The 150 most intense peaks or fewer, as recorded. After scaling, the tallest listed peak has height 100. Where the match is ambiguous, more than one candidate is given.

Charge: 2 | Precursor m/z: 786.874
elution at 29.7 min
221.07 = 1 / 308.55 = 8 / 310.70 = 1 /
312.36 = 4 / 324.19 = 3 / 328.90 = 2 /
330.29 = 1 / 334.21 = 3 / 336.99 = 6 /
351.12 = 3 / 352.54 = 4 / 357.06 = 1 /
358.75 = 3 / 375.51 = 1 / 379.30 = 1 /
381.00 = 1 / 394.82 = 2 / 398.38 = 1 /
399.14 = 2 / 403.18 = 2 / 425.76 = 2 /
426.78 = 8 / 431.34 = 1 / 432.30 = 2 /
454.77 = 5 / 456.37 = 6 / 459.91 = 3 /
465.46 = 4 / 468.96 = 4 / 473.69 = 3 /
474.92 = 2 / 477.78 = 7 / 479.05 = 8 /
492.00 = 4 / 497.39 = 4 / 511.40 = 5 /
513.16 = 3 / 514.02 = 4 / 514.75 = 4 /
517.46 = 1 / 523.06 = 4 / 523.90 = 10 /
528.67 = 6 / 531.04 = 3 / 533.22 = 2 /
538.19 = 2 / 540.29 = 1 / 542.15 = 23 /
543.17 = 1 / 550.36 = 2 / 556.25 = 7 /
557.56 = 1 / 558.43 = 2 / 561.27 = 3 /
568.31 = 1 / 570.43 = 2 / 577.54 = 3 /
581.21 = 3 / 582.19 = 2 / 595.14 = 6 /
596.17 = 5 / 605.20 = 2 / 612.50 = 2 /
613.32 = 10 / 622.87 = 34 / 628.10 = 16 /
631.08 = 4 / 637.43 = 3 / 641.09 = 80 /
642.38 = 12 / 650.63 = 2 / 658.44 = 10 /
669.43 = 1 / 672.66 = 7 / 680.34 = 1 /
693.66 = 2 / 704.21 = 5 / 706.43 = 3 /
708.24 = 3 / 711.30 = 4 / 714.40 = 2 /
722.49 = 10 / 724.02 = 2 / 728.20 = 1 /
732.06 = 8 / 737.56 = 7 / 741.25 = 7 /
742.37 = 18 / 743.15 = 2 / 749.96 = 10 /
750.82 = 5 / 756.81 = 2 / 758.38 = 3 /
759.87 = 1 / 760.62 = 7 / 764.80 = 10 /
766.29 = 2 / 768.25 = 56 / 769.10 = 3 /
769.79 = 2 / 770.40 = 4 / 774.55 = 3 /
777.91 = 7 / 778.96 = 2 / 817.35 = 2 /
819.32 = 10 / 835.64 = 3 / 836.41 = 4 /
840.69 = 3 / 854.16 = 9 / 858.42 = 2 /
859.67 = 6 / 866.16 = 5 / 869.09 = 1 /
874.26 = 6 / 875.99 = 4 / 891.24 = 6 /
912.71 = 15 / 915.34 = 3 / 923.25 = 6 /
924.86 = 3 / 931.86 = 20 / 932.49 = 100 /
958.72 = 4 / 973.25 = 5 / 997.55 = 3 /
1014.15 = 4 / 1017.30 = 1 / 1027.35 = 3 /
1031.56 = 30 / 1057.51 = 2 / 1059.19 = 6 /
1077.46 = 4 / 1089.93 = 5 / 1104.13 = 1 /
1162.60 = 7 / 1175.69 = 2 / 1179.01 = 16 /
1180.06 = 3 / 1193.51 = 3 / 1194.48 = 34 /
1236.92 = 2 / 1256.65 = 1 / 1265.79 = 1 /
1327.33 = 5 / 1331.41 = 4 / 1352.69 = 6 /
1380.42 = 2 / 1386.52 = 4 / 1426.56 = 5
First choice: YGSAYVPMDETLAR, very strong
Formula: C69H105N17O23S; Explained intensity: 30%; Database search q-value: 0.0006; Protein match: Imidazoleglycerol-phosphate dehydratase (hisB, A0A2T5ID97); Location: 89-102; Protein's organism: Trichococcus patagoniensis
Interpreted peaks: 704.21 -> y6; 932.49 -> y8; 1031.56 -> y9; 1194.48 -> y10; 1352.69 -> y12; 542.15 -> b5; 641.09 -> b6; 351.12 -> a4; 613.32 -> a6; 543.17 -> b5+i

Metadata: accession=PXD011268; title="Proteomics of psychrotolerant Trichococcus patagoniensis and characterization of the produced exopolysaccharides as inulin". Sampled organism(s): Trichococcus patagoniensis. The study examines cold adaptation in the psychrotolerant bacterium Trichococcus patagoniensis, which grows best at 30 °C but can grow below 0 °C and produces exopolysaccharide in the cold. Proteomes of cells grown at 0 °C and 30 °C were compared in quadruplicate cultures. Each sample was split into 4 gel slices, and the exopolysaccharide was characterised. Recorded for this sample: strain: DSM 18806T; material: cells; treatment: growth at 0 °C; extract: French press lysate, in-gel tryptic digest; fraction: gel slice d. For digestion, trypsin was used. The measurements used LTQ Orbitrap as the mass spectrometer and CID for fragmentation. Fragment tolerance: 0.5 m/z.